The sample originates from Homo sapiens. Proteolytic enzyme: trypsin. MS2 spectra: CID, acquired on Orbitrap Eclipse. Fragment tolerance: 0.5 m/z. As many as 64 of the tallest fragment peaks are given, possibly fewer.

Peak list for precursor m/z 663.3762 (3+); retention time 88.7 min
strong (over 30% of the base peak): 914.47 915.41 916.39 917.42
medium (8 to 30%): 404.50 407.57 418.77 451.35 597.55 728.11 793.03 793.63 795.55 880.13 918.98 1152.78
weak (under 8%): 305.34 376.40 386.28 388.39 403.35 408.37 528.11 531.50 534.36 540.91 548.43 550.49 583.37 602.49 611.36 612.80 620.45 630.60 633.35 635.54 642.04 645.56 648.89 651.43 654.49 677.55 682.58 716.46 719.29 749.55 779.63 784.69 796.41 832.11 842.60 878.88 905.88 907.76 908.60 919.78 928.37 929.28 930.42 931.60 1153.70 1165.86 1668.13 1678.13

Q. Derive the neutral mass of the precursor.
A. Result 1987.107 Da; calc: (m/z − 1.00728) × 3.

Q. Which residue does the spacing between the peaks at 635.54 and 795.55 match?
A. It works out to 160.01, which fits cysteine (C) with carbamidomethylation (residue mass 160.03).

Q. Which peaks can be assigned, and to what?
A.
mz,ion
403.35,y3
534.36,y4
635.54,y5
795.55,y6
1152.78,y9
793.03,y10²⁺
404.50,b1
418.77,b2²⁺
597.55,b5²⁺
677.55,b6²⁺
728.11,b7²⁺
907.76,b10²⁺
376.40,a1
905.88,a3
796.41,y6 isotope
1153.70,y9 isotope

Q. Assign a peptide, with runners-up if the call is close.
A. (tmtpro)-VK(tmtpro)PFIC(cam)TMPMR (prob. 0.99)

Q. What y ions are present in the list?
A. y3, y4, y5, y6, y9 and y10.

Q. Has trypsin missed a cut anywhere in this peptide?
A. Missed sites: 0.